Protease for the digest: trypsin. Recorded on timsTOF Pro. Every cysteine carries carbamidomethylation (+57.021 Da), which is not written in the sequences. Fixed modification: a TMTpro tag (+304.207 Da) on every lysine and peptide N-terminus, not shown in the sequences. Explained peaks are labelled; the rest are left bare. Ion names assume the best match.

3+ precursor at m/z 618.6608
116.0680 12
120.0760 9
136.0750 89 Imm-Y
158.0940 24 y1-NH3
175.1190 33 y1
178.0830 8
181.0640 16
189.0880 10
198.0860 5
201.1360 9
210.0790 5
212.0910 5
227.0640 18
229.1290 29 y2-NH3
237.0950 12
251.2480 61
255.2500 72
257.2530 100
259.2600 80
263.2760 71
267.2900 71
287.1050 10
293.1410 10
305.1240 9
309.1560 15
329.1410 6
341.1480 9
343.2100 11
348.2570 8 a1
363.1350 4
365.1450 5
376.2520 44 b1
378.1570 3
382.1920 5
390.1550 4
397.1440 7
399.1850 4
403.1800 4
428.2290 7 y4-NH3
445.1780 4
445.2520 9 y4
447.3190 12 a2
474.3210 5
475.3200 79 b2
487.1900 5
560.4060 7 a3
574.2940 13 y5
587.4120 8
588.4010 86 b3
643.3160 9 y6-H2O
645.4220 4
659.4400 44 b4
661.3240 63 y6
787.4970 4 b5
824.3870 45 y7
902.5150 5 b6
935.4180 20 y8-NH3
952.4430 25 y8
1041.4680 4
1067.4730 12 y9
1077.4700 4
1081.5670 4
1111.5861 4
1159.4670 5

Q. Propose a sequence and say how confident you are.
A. AVLAQDQYSEQAAR
Match probability: 0.99

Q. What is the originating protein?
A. Protein deacetylase HDAC6 (H671_xg20670, A0A061HX70), residues 781 to 794 (other genes whose proteins hold it: 2).